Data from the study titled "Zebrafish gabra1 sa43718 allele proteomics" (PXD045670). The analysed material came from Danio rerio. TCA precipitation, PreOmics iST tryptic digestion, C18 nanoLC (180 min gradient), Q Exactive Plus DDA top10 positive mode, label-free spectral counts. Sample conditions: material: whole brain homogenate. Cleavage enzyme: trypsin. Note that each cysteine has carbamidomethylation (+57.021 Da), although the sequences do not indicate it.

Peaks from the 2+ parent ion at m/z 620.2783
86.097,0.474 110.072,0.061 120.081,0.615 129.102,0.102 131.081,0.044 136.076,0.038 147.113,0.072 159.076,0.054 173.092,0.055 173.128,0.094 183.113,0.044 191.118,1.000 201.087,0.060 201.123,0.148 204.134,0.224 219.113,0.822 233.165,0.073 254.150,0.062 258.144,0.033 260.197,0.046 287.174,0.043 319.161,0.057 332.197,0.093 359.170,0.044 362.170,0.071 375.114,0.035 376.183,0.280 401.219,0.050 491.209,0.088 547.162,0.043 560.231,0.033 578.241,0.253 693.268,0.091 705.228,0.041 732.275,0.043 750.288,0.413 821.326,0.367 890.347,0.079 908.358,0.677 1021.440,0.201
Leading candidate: AFLSAGDSDGDGK (99%)
Molecular formula: C51H78N14O22; Observed mass: 1238.542 Da
Assigned peaks: y1 at 147.113 | y2 at 204.134 | y3 at 319.161 | y4 at 376.183 | y5 at 491.209 | y6 at 578.241 | y7 at 693.268 | y8 at 750.288 | y9 at 821.326 | y10 at 908.358 | y11 at 1021.440 | b2 at 219.113 | b3 at 332.197 | y1-H2O at 129.102 | y6-H2O at 560.231 | y8-H2O at 732.275 | y10-H2O at 890.347 | b4-H2O at 401.219 | a2 at 191.118 | int SA-CO at 131.081 | int SA at 159.076 | int LS-CO at 173.128 | int LS-H2O at 183.113 | int LS at 201.123 | int GDSD at 375.114 | Imm-L/I at 86.097 | Imm-F at 120.081